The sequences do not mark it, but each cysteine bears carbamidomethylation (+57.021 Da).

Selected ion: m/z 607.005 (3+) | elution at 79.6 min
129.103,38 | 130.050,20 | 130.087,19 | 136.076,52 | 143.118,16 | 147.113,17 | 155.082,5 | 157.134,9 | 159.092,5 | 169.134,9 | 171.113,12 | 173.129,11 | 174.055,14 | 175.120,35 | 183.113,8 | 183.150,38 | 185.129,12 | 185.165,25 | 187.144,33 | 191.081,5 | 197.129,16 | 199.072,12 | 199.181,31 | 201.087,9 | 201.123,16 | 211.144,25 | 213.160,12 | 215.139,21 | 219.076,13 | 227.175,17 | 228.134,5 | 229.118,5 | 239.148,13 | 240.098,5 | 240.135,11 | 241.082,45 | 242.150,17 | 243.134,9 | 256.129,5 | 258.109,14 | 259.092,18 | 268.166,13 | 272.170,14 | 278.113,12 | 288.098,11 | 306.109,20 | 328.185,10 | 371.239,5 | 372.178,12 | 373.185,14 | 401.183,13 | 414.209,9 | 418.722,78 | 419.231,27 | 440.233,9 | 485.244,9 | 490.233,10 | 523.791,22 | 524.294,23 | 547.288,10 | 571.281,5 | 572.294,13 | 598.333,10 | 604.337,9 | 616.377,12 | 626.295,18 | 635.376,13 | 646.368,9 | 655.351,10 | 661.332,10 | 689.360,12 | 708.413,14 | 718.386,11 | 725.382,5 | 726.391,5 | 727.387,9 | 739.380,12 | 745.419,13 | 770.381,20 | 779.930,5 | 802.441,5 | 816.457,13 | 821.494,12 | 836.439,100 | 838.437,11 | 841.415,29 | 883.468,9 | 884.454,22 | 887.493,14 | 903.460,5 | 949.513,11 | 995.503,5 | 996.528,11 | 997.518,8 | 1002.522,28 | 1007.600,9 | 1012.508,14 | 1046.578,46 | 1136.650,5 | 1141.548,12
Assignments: 836.439 -> y8; 418.722 -> y8(2+); 1046.578 -> y10; 175.120 -> y1; 524.294 -> y10(2+)+i; 523.791 -> y10(2+); 306.109 -> b2; 626.295 -> y6; 242.150 -> internal-ALG; 268.166 -> internal-GLP; 401.183 -> b3-18; 739.380 -> y7; 278.113 -> a2; 949.513 -> y9; 288.098 -> b2-18; 490.233 -> b4; 440.233 -> y4; 191.081 -> a1; 159.092 -> imm. W
Likeliest peptide: W[Dioxidation]SLALGLPLPLGEHAGR
P(correct): 0.90
Mods: dioxidation on W1; Calculated mass: 1817.9788 Da; Bond coverage: 9 of 16; Observed mass: 1817.993 Da; Stretches of unproven order: W1-S2, L3-A4, L5-L7, G12-E13, H14-G16

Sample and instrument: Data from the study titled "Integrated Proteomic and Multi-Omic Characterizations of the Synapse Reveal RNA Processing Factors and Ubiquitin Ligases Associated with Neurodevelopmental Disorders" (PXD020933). Species listed for the study: Homo sapiens and Mus musculus. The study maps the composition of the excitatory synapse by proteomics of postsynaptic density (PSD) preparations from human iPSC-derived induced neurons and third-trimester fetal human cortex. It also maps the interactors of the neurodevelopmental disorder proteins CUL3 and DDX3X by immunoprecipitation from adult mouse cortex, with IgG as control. Recorded for this sample: strain: hiPSC-derived induced neurons; material: induced neurons; time: 3 weeks; extract: postsynaptic density fraction. Digestion: trypsin. Run on Q Exactive, fragmented with HCD.